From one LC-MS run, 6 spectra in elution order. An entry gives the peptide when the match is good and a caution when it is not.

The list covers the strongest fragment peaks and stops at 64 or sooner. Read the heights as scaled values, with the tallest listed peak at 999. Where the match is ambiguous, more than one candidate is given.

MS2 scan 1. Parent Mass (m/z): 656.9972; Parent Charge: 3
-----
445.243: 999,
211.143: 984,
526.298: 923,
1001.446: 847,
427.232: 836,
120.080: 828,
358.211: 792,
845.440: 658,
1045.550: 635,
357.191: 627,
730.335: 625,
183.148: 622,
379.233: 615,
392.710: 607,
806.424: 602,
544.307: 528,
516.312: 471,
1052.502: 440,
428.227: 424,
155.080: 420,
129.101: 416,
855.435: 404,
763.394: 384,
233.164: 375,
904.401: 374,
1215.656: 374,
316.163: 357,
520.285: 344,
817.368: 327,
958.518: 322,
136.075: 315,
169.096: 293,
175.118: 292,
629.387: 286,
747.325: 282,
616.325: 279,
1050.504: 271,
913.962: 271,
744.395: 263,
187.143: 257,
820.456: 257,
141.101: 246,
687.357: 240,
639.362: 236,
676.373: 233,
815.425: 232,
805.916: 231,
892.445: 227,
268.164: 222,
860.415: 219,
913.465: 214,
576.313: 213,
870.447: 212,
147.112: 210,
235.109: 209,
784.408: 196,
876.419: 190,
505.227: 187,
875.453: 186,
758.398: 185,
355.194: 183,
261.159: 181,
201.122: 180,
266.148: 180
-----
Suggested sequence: PAFFLHAALPSSPQDQDK
Probability: 0.99
Cleavages seen: 12 of 17
Labelled peaks:
-----
445.243: 999 ?,
211.143: 984 ?,
526.298: 923 ?,
1001.446: 847 y(9)+,
427.232: 836 ?,
120.080: 828 Imm-F,
358.211: 792 ?,
845.440: 658 ?,
1045.550: 635 ?,
357.191: 627 b(6)++,
730.335: 625 y(6)+,
183.148: 622 ?,
379.233: 615 ?,
392.710: 607 b(7)++,
806.424: 602 ?,
544.307: 528 ?,
516.312: 471 ?,
1052.502: 440 ?,
428.227: 424 b(8)++,
155.080: 420 ?,
129.101: 416 y(1)-H2O+,
855.435: 404 b(8)+,
763.394: 384 ?,
233.164: 375 ?,
904.401: 374 y(8)+,
1215.656: 374 ?,
316.163: 357 b(3)+,
520.285: 344 ?,
817.368: 327 y(7)+,
958.518: 322 ?,
136.075: 315 ?,
169.096: 293 b(2)+,
175.118: 292 ?,
629.387: 286 ?,
747.325: 282 ?,
616.325: 279 ?,
1050.504: 271 ?,
913.962: 271 ?,
744.395: 263 ?,
187.143: 257 ?,
820.456: 257 ?,
141.101: 246 a(2)+,
687.357: 240 ?,
639.362: 236 ?,
676.373: 233 ?,
815.425: 232 ?,
805.916: 231 ?,
892.445: 227 y(16)-NH3++,
268.164: 222 ?,
860.415: 219 ?,
913.465: 214 ?,
576.313: 213 b(5)+,
870.447: 212 ?,
147.112: 210 y(1)+,
235.109: 209 ?,
784.408: 196 b(7)+,
876.419: 190 ?,
505.227: 187 y(4)+,
875.453: 186 ?,
758.398: 185 ?,
355.194: 183 ?,
261.159: 181 ?,
201.122: 180 ?,
266.148: 180 ?
-----

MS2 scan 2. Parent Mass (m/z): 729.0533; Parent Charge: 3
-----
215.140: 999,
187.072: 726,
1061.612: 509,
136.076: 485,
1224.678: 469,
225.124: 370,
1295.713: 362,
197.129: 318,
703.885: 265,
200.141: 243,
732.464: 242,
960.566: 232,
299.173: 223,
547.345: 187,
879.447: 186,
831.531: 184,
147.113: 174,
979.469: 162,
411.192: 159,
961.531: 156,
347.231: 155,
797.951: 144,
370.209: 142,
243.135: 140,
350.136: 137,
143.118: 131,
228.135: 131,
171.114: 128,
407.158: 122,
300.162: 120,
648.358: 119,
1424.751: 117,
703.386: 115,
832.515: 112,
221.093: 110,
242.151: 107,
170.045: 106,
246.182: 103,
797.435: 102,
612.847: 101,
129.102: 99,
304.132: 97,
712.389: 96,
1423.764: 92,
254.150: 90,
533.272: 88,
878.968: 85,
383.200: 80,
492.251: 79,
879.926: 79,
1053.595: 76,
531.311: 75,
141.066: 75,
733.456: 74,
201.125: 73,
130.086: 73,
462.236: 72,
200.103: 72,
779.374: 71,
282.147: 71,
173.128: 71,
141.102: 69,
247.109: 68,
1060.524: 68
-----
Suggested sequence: ELGEYGLQAYTEVK[Carbamidomethyl]TVTVK
Probability: 0.90
Cleavages seen: 14 of 18
Labelled peaks:
-----
215.140: 999 a(2)+,
187.072: 726 int. GE,
1061.612: 509 y(9)+,
136.076: 485 Imm-Y,
1224.678: 469 y(10)+,
225.124: 370 b(2)-H2O+,
1295.713: 362 y(11)+,
197.129: 318 ?,
703.885: 265 y(12)-NH3++,
200.141: 243 ?,
732.464: 242 y(6)+,
960.566: 232 y(8)+,
299.173: 223 int. GLQ,
547.345: 187 y(5)+,
879.447: 186 ?,
831.531: 184 y(7)+,
147.113: 174 y(1)+,
979.469: 162 ?,
411.192: 159 b(4)-H2O+,
961.531: 156 ?,
347.231: 155 y(3)+,
797.951: 144 ?,
370.209: 142 int. GLQA,
243.135: 140 b(2)+,
350.136: 137 int. GEY,
143.118: 131 int. LG-CO,
228.135: 131 ?,
171.114: 128 int. LG,
407.158: 122 int. GEYG,
300.162: 120 ?,
648.358: 119 y(11)++,
1424.751: 117 ?,
703.386: 115 y(12)-H2O++,
832.515: 112 ?,
221.093: 110 int. YG,
242.151: 107 int. LQ,
170.045: 106 ?,
246.182: 103 y(2)+,
797.435: 102 y(14)++,
612.847: 101 y(10)++,
129.102: 99 y(1)-H2O+,
304.132: 97 ?,
712.389: 96 y(12)++,
1423.764: 92 y(12)+,
254.150: 90 ?,
533.272: 88 ?,
878.968: 85 y(15)++,
383.200: 80 ?,
492.251: 79 ?,
879.926: 79 ?,
1053.595: 76 ?,
531.311: 75 y(9)++,
141.066: 75 ?,
733.456: 74 ?,
201.125: 73 ?,
130.086: 73 y(1)-NH3+,
462.236: 72 int. YGLQ,
200.103: 72 int. QA,
779.374: 71 ?,
282.147: 71 b(3)-H2O+,
173.128: 71 ?,
141.102: 69 ?,
247.109: 68 ?,
1060.524: 68 ?
-----

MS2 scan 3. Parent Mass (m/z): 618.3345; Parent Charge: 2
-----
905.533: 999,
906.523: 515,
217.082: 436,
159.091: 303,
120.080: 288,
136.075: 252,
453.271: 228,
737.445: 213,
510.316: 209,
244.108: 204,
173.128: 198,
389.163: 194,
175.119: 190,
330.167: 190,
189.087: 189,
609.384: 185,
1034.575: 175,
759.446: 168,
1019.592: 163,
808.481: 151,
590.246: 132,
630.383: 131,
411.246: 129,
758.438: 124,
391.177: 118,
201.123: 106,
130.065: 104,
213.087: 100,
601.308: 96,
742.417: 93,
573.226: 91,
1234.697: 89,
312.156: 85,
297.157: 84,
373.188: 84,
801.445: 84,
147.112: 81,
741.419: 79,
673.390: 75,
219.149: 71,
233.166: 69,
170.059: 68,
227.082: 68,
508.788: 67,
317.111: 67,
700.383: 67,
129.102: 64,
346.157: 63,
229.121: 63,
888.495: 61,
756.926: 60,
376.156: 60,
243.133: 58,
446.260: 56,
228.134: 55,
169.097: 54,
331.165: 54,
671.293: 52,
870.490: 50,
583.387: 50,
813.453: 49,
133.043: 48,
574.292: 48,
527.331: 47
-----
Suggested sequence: SELFQALEAVK isolated at M+1
Probability: 0.90
Cleavages seen: 6 of 10
Labelled peaks:
-----
905.533: 999 ?,
906.523: 515 ?,
217.082: 436 b(2)+,
159.091: 303 ?,
120.080: 288 Imm-F,
136.075: 252 ?,
453.271: 228 ?,
737.445: 213 ?,
510.316: 209 ?,
244.108: 204 ?,
173.128: 198 ?,
389.163: 194 ?,
175.119: 190 ?,
330.167: 190 b(3)+,
189.087: 189 a(2)+,
609.384: 185 ?,
1034.575: 175 ?,
759.446: 168 y(7)+ isotope,
1019.592: 163 ?,
808.481: 151 ?,
590.246: 132 ?,
630.383: 131 y(6)+,
411.246: 129 ?,
758.438: 124 y(7)+,
391.177: 118 ?,
201.123: 106 ?,
130.065: 104 ?,
213.087: 100 ?,
601.308: 96 ?,
742.417: 93 y(7)-NH3+ isotope,
573.226: 91 ?,
1234.697: 89 ?,
312.156: 85 b(3)-H2O+,
297.157: 84 ?,
373.188: 84 ?,
801.445: 84 ?,
147.112: 81 y(1)+,
741.419: 79 y(7)-NH3+,
673.390: 75 ?,
219.149: 71 ?,
233.166: 69 ?,
170.059: 68 ?,
227.082: 68 ?,
508.788: 67 ?,
317.111: 67 ?,
700.383: 67 ?,
129.102: 64 y(1)-H2O+,
346.157: 63 ?,
229.121: 63 ?,
888.495: 61 y(8)-NH3+,
756.926: 60 ?,
376.156: 60 ?,
243.133: 58 ?,
446.260: 56 y(4)+,
228.134: 55 ?,
169.097: 54 ?,
331.165: 54 ?,
671.293: 52 ?,
870.490: 50 ?,
583.387: 50 ?,
813.453: 49 ?,
133.043: 48 ?,
574.292: 48 ?,
527.331: 47 ?
-----

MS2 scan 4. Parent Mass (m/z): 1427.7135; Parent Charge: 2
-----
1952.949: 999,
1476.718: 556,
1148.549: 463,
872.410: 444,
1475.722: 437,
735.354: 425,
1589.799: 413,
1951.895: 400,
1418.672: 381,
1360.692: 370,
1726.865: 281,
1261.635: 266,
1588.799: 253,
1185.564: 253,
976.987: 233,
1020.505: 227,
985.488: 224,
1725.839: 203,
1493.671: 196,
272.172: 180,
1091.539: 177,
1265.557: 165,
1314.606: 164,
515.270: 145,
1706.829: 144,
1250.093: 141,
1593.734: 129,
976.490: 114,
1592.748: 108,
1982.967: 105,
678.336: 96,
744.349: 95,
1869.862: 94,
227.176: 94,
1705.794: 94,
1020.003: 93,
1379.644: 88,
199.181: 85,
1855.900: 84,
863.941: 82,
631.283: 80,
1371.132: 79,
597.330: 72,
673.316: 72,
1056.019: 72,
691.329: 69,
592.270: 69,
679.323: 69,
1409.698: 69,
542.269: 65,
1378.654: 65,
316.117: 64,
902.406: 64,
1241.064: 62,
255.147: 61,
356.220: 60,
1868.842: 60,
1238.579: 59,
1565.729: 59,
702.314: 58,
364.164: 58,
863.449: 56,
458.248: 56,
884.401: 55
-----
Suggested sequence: ILEEGMAASPEHIDVIYLHGYGWPR isolated at M+1
Probability: 0.99
Cleavages seen: 20 of 24
Labelled peaks:
-----
1952.949: 999 ?,
1476.718: 556 y(12)+ isotope,
1148.549: 463 y(9)+,
872.410: 444 y(7)+,
1475.722: 437 y(12)+,
735.354: 425 y(6)+,
1589.799: 413 y(13)+ isotope,
1951.895: 400 ?,
1418.672: 381 precursor-NH3++,
1360.692: 370 y(11)+,
1726.865: 281 ?,
1261.635: 266 y(10)+,
1588.799: 253 y(13)+,
1185.564: 253 ?,
976.987: 233 y(16)++ isotope,
1020.505: 227 y(17)++ isotope,
985.488: 224 y(8)+,
1725.839: 203 y(14)+,
1493.671: 196 b(14)+,
272.172: 180 y(2)+,
1091.539: 177 ?,
1265.557: 165 b(12)+,
1314.606: 164 ?,
515.270: 145 y(4)+,
1706.829: 144 ?,
1250.093: 141 ?,
1593.734: 129 ?,
976.490: 114 y(16)++,
1592.748: 108 b(15)+,
1982.967: 105 ?,
678.336: 96 y(5)+,
744.349: 95 b(7)+,
1869.862: 94 ?,
227.176: 94 b(2)+,
1705.794: 94 ?,
1020.003: 93 y(17)++,
1379.644: 88 ?,
199.181: 85 a(2)+,
1855.900: 84 ?,
863.941: 82 ?,
631.283: 80 ?,
1371.132: 79 ?,
597.330: 72 ?,
673.316: 72 b(6)+,
1056.019: 72 ?,
691.329: 69 ?,
592.270: 69 int. PEHID,
679.323: 69 ?,
1409.698: 69 ?,
542.269: 65 b(5)+,
1378.654: 65 b(13)+,
316.117: 64 ?,
902.406: 64 b(9)+,
1241.064: 62 y(22)-NH3++,
255.147: 61 y(2)-NH3+,
356.220: 60 b(3)+,
1868.842: 60 ?,
1238.579: 59 ?,
1565.729: 59 ?,
702.314: 58 ?,
364.164: 58 ?,
863.449: 56 y(14)++,
458.248: 56 y(3)+,
884.401: 55 b(9)-H2O+
-----

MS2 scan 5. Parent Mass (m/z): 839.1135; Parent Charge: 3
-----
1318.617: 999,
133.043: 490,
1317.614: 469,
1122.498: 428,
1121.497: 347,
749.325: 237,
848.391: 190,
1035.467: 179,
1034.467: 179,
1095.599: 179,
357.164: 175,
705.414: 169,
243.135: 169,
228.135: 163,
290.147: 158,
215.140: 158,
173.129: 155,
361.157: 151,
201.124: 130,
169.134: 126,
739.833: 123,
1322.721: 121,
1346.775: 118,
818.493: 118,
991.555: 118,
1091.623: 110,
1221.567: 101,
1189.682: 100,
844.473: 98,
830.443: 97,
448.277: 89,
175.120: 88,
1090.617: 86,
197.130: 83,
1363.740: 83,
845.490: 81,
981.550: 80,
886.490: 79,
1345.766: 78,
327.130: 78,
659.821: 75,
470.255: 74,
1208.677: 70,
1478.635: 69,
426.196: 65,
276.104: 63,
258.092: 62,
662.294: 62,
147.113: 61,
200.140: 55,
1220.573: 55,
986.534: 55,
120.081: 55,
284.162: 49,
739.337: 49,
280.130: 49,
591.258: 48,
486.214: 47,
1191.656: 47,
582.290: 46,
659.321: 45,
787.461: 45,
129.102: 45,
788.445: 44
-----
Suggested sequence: GMSLNLEPDNVGVVVFGNDK[Carbamidomethyl]LIK
Probability: 0.35
Labelled peaks:
-----
1318.617: 999 ?,
133.043: 490 ?,
1317.614: 469 ?,
1122.498: 428 ?,
1121.497: 347 ?,
749.325: 237 ?,
848.391: 190 ?,
1035.467: 179 ?,
1034.467: 179 ?,
1095.599: 179 ?,
357.164: 175 ?,
705.414: 169 ?,
243.135: 169 ?,
228.135: 163 ?,
290.147: 158 ?,
215.140: 158 ?,
173.129: 155 ?,
361.157: 151 ?,
201.124: 130 ?,
169.134: 126 ?,
739.833: 123 ?,
1322.721: 121 ?,
1346.775: 118 y(12)+ isotope,
818.493: 118 ?,
991.555: 118 y(8)+,
1091.623: 110 y(9)+ isotope,
1221.567: 101 ?,
1189.682: 100 y(10)+,
844.473: 98 y(7)+,
830.443: 97 ?,
448.277: 89 ?,
175.120: 88 ?,
1090.617: 86 y(9)+,
197.130: 83 ?,
1363.740: 83 ?,
845.490: 81 ?,
981.550: 80 ?,
886.490: 79 ?,
1345.766: 78 y(12)+,
327.130: 78 ?,
659.821: 75 ?,
470.255: 74 ?,
1208.677: 70 ?,
1478.635: 69 ?,
426.196: 65 ?,
276.104: 63 b(3)+,
258.092: 62 b(3)-H2O+,
662.294: 62 ?,
147.113: 61 y(1)+,
200.140: 55 ?,
1220.573: 55 ?,
986.534: 55 ?,
120.081: 55 Imm-F,
284.162: 49 ?,
739.337: 49 ?,
280.130: 49 ?,
591.258: 48 ?,
486.214: 47 ?,
1191.656: 47 ?,
582.290: 46 ?,
659.321: 45 ?,
787.461: 45 y(6)+,
129.102: 45 y(1)-H2O+,
788.445: 44 ?
-----

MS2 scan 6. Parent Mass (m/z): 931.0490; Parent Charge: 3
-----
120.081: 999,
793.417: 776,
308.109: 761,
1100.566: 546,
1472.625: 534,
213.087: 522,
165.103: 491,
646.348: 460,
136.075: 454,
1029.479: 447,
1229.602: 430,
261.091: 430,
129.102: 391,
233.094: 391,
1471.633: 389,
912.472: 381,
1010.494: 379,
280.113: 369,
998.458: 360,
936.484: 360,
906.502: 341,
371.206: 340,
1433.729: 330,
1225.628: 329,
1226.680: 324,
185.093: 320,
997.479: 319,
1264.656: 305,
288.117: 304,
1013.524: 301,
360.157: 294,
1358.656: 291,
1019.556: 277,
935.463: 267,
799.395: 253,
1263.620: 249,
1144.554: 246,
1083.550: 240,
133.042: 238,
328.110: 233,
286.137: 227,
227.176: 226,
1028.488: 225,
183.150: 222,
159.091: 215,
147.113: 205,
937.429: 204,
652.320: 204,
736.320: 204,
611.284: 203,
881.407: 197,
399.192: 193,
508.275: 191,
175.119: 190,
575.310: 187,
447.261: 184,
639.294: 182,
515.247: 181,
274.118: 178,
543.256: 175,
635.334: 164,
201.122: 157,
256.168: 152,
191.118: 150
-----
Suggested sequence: EMMC[Carbamidomethyl]FPDFPYPDDFPNFMHHSK isolated at M+2
Probability: 0.80
Labelled peaks:
-----
120.081: 999 Imm-F,
793.417: 776 ?,
308.109: 761 ?,
1100.566: 546 ?,
1472.625: 534 y(12)+ isotope,
213.087: 522 ?,
165.103: 491 ?,
646.348: 460 ?,
136.075: 454 Imm-Y,
1029.479: 447 ?,
1229.602: 430 ?,
261.091: 430 b(2)+,
129.102: 391 y(1)-H2O+,
233.094: 391 a(2)+,
1471.633: 389 y(12)+,
912.472: 381 ?,
1010.494: 379 ?,
280.113: 369 ?,
998.458: 360 ?,
936.484: 360 ?,
906.502: 341 ?,
371.206: 340 y(3)+,
1433.729: 330 ?,
1225.628: 329 ?,
1226.680: 324 ?,
185.093: 320 ?,
997.479: 319 y(8)+,
1264.656: 305 ?,
288.117: 304 ?,
1013.524: 301 ?,
360.157: 294 int. FPD,
1358.656: 291 ?,
1019.556: 277 ?,
935.463: 267 ?,
799.395: 253 ?,
1263.620: 249 ?,
1144.554: 246 y(9)+,
1083.550: 240 ?,
133.042: 238 Imm-C(cam),
328.110: 233 ?,
286.137: 227 ?,
227.176: 226 ?,
1028.488: 225 ?,
183.150: 222 ?,
159.091: 215 ?,
147.113: 205 y(1)+,
937.429: 204 ?,
652.320: 204 ?,
736.320: 204 y(12)++,
611.284: 203 ?,
881.407: 197 ?,
399.192: 193 ?,
508.275: 191 ?,
175.119: 190 ?,
575.310: 187 ?,
447.261: 184 ?,
639.294: 182 y(5)+,
515.247: 181 ?,
274.118: 178 ?,
543.256: 175 ?,
635.334: 164 ?,
201.122: 157 ?,
256.168: 152 ?,
191.118: 150 ?
-----

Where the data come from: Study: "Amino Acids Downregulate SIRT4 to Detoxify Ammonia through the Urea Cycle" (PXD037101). Sample: Mus musculus. Recorded for this sample: material: liver; extract: carbamyl-lysine peptide immunoenrichment. Protein cleavage by trypsin. Data were collected with HCD fragmentation on Orbitrap Fusion Lumos.